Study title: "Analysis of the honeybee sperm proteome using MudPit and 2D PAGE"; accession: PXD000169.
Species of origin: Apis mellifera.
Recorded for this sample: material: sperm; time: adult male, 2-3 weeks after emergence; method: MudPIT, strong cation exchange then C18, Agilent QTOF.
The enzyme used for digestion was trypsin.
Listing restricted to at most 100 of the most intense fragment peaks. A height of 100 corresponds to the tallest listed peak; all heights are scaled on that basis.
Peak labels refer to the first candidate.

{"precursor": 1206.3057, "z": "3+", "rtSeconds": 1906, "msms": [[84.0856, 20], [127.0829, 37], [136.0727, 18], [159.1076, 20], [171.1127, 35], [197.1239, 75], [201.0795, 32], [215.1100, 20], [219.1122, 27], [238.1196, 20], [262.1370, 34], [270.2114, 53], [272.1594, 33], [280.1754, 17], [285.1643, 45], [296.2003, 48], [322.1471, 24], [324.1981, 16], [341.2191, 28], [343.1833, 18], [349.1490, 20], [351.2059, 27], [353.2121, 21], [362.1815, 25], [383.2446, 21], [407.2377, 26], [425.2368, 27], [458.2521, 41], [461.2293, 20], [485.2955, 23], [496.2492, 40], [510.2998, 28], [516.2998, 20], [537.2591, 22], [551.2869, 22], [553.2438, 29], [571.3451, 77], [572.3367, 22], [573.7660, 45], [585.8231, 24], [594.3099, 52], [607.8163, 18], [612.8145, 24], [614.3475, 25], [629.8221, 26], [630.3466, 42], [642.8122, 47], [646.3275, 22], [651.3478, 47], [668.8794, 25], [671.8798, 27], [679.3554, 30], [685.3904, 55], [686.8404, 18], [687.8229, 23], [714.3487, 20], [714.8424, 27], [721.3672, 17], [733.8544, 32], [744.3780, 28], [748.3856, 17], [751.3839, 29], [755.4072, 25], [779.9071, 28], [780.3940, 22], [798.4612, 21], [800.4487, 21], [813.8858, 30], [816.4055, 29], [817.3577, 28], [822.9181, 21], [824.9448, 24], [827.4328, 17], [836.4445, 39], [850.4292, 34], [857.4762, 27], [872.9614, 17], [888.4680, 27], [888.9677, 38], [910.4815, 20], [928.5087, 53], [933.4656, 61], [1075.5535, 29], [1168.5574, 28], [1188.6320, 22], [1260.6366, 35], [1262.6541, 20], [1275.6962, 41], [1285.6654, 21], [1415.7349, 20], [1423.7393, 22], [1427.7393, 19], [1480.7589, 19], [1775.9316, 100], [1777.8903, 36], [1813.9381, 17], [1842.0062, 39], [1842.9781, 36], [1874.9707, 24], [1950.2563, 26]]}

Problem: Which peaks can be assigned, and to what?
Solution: y2 262.1370; b3 285.1643; VPV internal 296.2003; GLAV internal 341.2191; YNA internal 349.1490; PVVG internal 353.2121; PLVD internal 425.2368; b9-H2O^2 458.2521; y5 571.3451; b13-NH3^2 642.8122; b6 646.3275; b13^2 651.3478; y6 685.3904; b14^2 686.8404; b15^2 751.3839; b16^2 779.9071; b8-H2O 816.4055; b8-NH3 817.3577; b17-H2O^2 827.4328; b17^2 836.4445; y8 857.4762; y17^2 888.4680; y17^2+i 888.9677; y9-H2O 910.4815; y9 928.5087; b9 933.4656; y10 1075.5535; b12 1188.6320; y12 1260.6366; b26-H2O^2 1262.6541; y13 1423.7393; y14 1480.7589; y17 1775.9316; b19 1842.0062; y18 1874.9707

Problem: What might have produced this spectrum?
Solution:
1) AGRPTYTSVGPTLAEGLAVPVVGYNAFATANPLVDK 99%

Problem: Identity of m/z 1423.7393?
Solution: The annotation at m/z 1423.7393 is y13, which stands for the last 13 residues (YNAFATANPLVDK), charge 1+.